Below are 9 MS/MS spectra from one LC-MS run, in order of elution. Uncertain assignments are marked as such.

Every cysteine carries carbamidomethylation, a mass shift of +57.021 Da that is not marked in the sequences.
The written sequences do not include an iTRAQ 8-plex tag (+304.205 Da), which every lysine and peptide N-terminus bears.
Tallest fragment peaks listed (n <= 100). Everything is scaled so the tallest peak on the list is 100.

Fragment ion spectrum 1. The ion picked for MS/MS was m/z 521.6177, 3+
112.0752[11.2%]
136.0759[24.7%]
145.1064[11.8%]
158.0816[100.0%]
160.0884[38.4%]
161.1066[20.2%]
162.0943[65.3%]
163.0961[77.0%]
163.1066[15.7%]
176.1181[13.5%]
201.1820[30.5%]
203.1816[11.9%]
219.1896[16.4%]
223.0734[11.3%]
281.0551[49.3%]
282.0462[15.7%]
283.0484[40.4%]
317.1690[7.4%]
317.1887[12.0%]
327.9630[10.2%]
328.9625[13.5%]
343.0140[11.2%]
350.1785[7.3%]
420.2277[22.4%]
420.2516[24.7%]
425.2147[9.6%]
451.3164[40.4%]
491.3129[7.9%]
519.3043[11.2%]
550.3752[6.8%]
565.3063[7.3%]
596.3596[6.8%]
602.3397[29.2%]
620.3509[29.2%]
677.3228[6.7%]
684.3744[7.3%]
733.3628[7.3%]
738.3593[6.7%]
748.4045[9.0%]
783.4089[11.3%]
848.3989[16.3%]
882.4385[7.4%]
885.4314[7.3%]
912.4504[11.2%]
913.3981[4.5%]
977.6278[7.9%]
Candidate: DVTYEEAK
How sure: 0.80
Alternative assignments: n/a
Marked peaks: 136.0759 = Imm-Y; 317.1887 = y3-H2O++; 451.3164 = y1; 491.3129 = a2; 519.3043 = b2; 602.3397 = b3-H2O; 620.3509 = b3; 783.4089 = b4; 912.4504 = b5

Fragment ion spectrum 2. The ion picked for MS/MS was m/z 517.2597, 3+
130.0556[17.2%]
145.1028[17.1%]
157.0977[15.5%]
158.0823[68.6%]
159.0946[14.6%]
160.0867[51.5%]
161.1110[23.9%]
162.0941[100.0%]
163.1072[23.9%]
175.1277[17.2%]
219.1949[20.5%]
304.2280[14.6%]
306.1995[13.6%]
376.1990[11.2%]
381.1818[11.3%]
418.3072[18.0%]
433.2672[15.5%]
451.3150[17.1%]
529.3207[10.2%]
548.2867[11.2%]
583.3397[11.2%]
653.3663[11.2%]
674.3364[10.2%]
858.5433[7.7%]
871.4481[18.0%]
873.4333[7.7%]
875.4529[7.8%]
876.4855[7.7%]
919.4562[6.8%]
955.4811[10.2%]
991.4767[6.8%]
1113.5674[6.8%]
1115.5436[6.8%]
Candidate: none found

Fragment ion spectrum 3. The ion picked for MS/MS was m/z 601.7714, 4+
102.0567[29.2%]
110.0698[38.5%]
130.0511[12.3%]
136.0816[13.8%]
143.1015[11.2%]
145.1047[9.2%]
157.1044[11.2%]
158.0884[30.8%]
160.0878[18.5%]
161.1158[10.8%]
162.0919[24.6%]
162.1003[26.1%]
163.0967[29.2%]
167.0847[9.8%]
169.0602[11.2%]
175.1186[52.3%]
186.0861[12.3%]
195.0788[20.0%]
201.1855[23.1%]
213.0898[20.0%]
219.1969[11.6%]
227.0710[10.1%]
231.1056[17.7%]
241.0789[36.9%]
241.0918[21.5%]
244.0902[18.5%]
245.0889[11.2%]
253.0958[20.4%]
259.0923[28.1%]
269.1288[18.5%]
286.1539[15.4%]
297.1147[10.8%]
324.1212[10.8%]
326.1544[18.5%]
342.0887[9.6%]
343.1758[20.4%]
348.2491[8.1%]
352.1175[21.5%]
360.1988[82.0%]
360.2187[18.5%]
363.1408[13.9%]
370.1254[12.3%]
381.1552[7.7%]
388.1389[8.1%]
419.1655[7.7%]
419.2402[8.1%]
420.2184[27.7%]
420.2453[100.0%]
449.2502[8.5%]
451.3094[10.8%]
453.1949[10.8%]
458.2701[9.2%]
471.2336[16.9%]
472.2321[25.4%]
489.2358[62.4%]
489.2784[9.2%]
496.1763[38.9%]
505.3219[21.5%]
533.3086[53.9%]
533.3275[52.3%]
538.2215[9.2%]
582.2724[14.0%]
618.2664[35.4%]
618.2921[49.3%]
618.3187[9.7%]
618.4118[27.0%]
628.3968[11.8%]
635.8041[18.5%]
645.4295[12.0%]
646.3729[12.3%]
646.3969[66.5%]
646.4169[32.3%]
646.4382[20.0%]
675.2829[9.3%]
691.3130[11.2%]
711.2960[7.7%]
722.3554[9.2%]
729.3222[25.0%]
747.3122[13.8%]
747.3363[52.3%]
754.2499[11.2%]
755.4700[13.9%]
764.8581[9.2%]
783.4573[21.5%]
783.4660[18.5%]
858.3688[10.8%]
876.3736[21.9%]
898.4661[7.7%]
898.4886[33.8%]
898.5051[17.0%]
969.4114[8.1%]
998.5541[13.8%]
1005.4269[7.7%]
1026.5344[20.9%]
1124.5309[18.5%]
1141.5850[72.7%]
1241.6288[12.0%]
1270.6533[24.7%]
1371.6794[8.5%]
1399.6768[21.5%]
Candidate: no peptide assigned

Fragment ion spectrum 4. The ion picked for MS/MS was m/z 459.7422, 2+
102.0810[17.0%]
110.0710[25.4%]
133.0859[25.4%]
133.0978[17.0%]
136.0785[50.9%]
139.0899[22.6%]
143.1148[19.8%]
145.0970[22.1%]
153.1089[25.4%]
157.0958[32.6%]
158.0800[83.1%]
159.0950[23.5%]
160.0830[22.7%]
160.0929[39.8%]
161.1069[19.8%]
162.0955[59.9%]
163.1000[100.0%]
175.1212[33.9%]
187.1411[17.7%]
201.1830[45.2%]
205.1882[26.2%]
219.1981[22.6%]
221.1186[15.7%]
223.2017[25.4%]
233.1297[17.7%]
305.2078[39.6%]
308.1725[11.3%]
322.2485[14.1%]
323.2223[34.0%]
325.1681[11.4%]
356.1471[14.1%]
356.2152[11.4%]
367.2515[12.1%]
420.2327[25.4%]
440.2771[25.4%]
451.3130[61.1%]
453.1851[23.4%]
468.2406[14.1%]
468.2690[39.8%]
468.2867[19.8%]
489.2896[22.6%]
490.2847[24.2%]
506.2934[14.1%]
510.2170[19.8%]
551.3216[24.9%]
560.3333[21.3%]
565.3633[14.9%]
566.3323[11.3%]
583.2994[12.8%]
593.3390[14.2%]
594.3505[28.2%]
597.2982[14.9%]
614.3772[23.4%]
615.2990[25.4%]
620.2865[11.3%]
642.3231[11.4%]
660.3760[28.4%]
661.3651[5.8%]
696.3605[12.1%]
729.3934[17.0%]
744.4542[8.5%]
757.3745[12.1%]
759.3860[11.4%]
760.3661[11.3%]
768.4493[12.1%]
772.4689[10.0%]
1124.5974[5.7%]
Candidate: unassigned

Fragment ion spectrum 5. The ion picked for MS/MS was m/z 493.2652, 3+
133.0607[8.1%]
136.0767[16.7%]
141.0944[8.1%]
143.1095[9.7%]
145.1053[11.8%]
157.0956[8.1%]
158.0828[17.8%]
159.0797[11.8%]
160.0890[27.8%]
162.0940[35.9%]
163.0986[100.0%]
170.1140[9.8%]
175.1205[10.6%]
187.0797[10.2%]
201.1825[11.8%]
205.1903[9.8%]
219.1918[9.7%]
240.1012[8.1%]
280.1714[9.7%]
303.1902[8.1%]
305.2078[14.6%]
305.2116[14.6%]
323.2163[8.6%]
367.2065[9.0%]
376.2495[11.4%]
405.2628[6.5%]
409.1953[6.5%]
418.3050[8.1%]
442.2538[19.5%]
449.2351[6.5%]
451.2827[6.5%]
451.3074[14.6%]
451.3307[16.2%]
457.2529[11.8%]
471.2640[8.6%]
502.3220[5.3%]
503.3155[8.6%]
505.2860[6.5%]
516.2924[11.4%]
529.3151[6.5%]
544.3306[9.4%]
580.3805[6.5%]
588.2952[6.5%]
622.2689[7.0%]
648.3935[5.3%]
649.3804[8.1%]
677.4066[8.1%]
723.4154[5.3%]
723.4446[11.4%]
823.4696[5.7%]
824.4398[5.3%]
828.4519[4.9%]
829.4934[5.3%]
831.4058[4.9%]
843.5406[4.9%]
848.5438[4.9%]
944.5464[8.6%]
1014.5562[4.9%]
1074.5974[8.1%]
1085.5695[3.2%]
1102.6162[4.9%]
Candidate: no peptide assigned

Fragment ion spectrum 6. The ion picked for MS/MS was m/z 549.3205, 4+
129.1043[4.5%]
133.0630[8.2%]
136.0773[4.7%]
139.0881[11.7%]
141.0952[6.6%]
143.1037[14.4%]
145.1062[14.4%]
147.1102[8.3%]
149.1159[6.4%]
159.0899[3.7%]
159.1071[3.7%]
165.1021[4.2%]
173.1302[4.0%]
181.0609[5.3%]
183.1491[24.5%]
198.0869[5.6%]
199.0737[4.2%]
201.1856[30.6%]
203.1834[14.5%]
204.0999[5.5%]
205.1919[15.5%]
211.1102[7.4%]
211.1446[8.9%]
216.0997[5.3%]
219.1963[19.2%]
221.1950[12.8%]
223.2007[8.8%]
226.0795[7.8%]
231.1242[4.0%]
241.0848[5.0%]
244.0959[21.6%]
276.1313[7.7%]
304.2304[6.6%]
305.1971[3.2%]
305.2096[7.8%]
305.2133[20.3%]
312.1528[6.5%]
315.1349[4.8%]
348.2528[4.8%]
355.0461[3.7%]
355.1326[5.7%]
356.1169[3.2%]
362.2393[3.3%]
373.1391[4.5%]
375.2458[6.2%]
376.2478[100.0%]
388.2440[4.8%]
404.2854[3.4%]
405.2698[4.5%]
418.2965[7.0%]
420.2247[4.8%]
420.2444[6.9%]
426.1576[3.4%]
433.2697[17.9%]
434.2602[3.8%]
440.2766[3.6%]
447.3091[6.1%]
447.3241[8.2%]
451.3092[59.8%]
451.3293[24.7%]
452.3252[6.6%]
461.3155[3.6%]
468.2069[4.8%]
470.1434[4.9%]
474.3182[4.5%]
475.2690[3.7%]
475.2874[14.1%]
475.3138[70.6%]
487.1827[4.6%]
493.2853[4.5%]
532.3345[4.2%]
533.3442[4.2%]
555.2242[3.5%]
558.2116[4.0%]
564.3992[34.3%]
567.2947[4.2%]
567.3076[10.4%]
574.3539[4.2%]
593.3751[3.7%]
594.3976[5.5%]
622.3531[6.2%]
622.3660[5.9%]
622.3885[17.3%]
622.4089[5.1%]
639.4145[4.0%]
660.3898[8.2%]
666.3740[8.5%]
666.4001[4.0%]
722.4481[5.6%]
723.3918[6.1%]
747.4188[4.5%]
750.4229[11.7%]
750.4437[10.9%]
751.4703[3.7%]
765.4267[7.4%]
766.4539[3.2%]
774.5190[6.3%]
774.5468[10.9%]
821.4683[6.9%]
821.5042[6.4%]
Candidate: no peptide assigned

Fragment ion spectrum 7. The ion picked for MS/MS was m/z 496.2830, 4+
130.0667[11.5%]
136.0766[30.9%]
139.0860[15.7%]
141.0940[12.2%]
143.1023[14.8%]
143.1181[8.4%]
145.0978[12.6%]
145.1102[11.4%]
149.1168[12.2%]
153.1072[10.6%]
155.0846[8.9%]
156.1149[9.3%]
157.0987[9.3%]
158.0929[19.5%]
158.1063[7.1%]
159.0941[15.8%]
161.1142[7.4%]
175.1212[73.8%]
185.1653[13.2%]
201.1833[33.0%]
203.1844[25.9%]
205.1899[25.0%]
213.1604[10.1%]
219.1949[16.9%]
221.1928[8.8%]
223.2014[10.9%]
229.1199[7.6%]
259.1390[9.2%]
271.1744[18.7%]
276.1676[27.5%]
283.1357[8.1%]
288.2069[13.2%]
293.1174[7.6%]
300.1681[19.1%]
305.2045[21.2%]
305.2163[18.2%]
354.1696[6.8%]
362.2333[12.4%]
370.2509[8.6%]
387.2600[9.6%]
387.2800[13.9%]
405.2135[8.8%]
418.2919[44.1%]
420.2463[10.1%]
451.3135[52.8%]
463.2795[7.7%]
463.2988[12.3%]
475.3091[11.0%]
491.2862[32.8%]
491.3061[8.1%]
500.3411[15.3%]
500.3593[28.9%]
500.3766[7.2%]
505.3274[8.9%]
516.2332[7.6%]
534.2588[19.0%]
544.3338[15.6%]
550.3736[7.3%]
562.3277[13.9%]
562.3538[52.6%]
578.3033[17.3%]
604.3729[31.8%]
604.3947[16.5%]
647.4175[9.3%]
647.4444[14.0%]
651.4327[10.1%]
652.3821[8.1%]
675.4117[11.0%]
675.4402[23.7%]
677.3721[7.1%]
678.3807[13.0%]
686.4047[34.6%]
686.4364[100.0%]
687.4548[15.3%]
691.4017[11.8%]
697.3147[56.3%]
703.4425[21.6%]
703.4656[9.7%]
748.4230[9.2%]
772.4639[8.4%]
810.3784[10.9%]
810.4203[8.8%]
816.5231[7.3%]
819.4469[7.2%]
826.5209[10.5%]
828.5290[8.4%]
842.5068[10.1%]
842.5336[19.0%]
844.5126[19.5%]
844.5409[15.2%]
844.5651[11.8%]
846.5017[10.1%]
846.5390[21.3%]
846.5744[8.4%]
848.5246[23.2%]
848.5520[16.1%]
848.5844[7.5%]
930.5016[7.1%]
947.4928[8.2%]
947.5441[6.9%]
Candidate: GTVEGNYVSLTRILR
How sure: 0.40
Alternative assignments: EGSIWRGAQLEK (0.10)
Another sequence also explains some of the peaks.
Marked peaks (best match): 136.0766 = Imm-Y; 158.0929 = y1-NH3; 175.1212 = y1; 288.2069 = y2; 305.2163 = cleaved tag; 362.2333 = b1; 562.3538 = b3; 691.4017 = b4; 748.4230 = b5

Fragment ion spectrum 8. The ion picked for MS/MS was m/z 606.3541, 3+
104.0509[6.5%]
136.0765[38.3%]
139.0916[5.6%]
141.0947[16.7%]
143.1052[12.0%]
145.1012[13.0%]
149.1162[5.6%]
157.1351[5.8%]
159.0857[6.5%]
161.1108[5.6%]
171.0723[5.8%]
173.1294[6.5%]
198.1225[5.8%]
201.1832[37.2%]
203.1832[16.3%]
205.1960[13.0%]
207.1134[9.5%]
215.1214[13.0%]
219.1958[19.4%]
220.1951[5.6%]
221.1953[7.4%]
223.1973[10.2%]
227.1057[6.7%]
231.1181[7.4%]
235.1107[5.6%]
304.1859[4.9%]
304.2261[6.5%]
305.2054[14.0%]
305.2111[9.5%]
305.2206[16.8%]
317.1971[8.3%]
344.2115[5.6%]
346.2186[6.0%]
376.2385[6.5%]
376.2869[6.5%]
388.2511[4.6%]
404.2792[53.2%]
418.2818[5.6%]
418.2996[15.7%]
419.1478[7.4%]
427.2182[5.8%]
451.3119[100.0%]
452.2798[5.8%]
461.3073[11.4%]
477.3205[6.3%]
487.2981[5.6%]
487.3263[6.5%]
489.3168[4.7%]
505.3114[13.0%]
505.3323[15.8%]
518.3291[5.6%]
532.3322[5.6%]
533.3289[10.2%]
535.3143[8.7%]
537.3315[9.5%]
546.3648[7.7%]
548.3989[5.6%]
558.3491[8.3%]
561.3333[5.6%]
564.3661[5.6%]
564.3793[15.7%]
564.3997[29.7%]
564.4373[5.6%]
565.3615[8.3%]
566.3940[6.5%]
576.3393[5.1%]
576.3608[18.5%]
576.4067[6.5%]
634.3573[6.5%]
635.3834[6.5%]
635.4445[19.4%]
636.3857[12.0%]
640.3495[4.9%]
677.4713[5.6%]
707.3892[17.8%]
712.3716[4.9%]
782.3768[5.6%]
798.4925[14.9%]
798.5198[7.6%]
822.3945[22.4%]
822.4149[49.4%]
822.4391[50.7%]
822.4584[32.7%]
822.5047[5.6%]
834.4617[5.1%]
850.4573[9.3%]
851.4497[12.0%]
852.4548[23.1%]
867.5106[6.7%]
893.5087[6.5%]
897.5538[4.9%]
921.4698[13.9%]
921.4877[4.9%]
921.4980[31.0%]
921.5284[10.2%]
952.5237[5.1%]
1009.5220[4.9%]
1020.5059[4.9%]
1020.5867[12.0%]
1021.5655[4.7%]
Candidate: no reliable match

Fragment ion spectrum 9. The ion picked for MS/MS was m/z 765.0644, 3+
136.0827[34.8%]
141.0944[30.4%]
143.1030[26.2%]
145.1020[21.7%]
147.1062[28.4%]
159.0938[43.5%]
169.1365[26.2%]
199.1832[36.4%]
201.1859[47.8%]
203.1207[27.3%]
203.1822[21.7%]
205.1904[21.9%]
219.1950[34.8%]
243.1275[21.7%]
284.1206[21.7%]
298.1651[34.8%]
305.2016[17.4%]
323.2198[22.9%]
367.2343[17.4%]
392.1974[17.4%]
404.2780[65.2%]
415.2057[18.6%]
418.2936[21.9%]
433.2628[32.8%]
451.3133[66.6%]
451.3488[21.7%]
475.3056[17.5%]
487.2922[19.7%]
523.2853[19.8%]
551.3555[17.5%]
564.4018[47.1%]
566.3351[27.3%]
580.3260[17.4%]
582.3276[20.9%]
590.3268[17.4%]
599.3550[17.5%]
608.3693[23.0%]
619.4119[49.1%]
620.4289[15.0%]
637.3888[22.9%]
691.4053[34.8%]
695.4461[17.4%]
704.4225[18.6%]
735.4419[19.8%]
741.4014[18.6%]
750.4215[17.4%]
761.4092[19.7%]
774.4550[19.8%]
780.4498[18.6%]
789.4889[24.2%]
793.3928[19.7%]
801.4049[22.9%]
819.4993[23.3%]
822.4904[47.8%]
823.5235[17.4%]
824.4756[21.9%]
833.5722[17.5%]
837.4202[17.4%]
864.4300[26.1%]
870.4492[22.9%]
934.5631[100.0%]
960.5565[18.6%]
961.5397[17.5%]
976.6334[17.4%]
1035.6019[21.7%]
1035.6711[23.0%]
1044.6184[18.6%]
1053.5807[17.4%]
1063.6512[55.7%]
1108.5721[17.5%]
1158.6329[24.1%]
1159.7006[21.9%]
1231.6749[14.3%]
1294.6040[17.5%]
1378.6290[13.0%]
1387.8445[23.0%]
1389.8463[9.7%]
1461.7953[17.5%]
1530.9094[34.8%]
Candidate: not identified

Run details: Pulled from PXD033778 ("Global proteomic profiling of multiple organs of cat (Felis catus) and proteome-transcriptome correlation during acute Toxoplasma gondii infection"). organism=Felis catus. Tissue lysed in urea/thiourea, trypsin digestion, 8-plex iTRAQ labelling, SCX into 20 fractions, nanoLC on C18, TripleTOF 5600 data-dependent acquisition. Sample conditions: time: 7 days post-infection. Digestion: trypsin. Spectra were acquired on TripleTOF 5600.